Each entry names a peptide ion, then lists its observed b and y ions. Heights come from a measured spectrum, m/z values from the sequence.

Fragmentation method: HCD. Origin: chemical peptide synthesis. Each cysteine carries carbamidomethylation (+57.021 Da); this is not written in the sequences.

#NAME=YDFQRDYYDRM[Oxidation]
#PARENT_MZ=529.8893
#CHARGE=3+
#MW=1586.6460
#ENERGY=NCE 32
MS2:
<p m="166.053" h="698"/> y1
<p m="279.098" h="218"/> b2
<p m="322.154" h="156"/> y2
<p m="437.181" h="122"/> y3
<p m="517.722" h="92"/> y7++
<p m="581.751" h="686"/> y8++
<p m="600.245" h="204"/> y4
<p m="655.285" h="1000"/> y9++
<p m="712.799" h="177"/> y10++
<p m="825.353" h="69"/> b6
<p m="988.416" h="194"/> b7

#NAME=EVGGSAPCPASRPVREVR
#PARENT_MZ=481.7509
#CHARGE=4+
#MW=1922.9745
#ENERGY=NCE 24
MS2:
<p m="229.118" h="46"/> b2
<p m="274.187" h="17"/> y2
<p m="389.563" h="4"/> y10+++
<p m="442.907" h="9"/> y11+++
<p m="475.258" h="744"/> y12+++
<p m="498.937" h="272"/> y13+++
<p m="527.947" h="188"/> y14+++
<p m="546.955" h="115"/> y15+++
<p m="565.962" h="1000"/> y16+++
<p m="583.841" h="30"/> y10++
<p m="598.985" h="9"/> y17+++
<p m="663.857" h="4"/> y11++
<p m="712.383" h="42"/> y12++

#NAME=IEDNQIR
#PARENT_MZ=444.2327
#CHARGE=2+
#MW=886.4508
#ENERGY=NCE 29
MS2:
<p m="175.119" h="109"/> y1
<p m="243.134" h="161"/> b2
<p m="530.305" h="322"/> y4
<p m="645.331" h="1000"/> y5
<p m="774.374" h="908"/> y6

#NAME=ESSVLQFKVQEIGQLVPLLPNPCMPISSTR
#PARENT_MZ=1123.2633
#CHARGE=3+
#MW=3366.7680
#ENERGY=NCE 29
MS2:
<p m="175.119" h="12"/> y1
<p m="276.167" h="29"/> y2
<p m="304.114" h="25"/> b3
<p m="363.199" h="12"/> y3
<p m="403.182" h="44"/> b4
<p m="450.231" h="28"/> y4
<p m="516.266" h="48"/> b5
<p m="524.749" h="108"/> y9++
<p m="563.315" h="11"/> y5
<p m="581.771" h="18"/> y10++
<p m="630.297" h="210"/> y11++
<p m="638.333" h="71"/> b11++
<p m="644.325" h="53"/> b6
<p m="660.367" h="148"/> y6
<p m="686.839" h="94"/> y12++
<p m="694.875" h="60"/> b12++
<p m="723.385" h="53"/> b13++
<p m="787.415" h="209"/> b14++
<p m="791.393" h="82"/> b7
<p m="791.408" h="82"/> y7
<p m="791.908" h="236"/> y14++
<p m="841.442" h="23"/> y15++
<p m="843.957" h="249"/> b15++
<p m="893.491" h="50"/> b16++
<p m="919.488" h="26"/> b8
<p m="951.439" h="20"/> y8
<p m="990.524" h="15"/> y18++
<p m="1018.557" h="62"/> b9
<p m="1048.491" h="243"/> y9
<p m="1146.615" h="59"/> b10
<p m="1162.534" h="33"/> y10
<p m="1259.587" h="1000"/> y11
<p m="1275.658" h="68"/> b11
<p m="1362.732" h="8"/> y24++
<p m="1372.671" h="85"/> y12
<p m="1388.742" h="64"/> b12
<p m="1445.763" h="24"/> b13
<p m="1485.755" h="12"/> y13
<p m="1573.822" h="22"/> b14
<p m="1582.808" h="699"/> y14
<p m="1681.876" h="29"/> y15
<p m="1686.906" h="25"/> b15
<p m="1785.974" h="73"/> b16

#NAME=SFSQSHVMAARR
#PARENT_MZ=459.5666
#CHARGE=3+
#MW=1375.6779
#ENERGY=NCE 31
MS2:
<p m="175.119" h="59"/> y1
<p m="235.108" h="82"/> b2
<p m="302.671" h="6"/> y5++
<p m="322.140" h="7"/> b3
<p m="331.220" h="2"/> y2
<p m="352.205" h="12"/> y6++
<p m="402.257" h="4"/> y3
<p m="420.735" h="49"/> y7++
<p m="464.251" h="154"/> y8++
<p m="473.294" h="9"/> y4
<p m="528.280" h="110"/> y9++
<p m="571.796" h="1000"/> y10++
<p m="601.790" h="1"/> b11++
<p m="604.335" h="23"/> y5
<p m="645.330" h="53"/> y11++
<p m="703.403" h="10"/> y6
<p m="773.358" h="4"/> b7
<p m="840.462" h="1"/> y7
<p m="927.494" h="3"/> y8

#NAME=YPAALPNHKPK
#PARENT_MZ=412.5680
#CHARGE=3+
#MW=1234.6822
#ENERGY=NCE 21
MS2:
<p m="147.113" h="47"/> y1
<p m="244.166" h="48"/> y2
<p m="255.163" h="22"/> y4++
<p m="261.123" h="127"/> b2
<p m="360.711" h="91"/> y6++
<p m="372.261" h="35"/> y3
<p m="403.198" h="40"/> b4
<p m="417.253" h="40"/> y7++
<p m="452.772" h="109"/> y8++
<p m="488.290" h="681"/> y9++
<p m="496.769" h="34"/> b9++
<p m="516.282" h="35"/> b5
<p m="536.817" h="1000"/> y10++
<p m="613.334" h="24"/> b6
<p m="623.362" h="27"/> y5
<p m="720.415" h="60"/> y6

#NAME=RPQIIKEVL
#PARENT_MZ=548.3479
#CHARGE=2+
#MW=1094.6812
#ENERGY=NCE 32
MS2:
<p m="132.102" h="145"/> y1
<p m="231.170" h="257"/> y2
<p m="254.161" h="30"/> b2
<p m="360.213" h="17"/> y3
<p m="368.745" h="20"/> b6++
<p m="382.220" h="61"/> b3
<p m="433.266" h="944"/> b7++
<p m="470.297" h="36"/> y8++
<p m="482.801" h="875"/> b8++
<p m="488.308" h="77"/> y4
<p m="495.304" h="268"/> b4
<p m="608.388" h="1000"/> b5
<p m="736.483" h="713"/> b6
<p m="865.525" h="715"/> b7
<p m="964.594" h="55"/> b8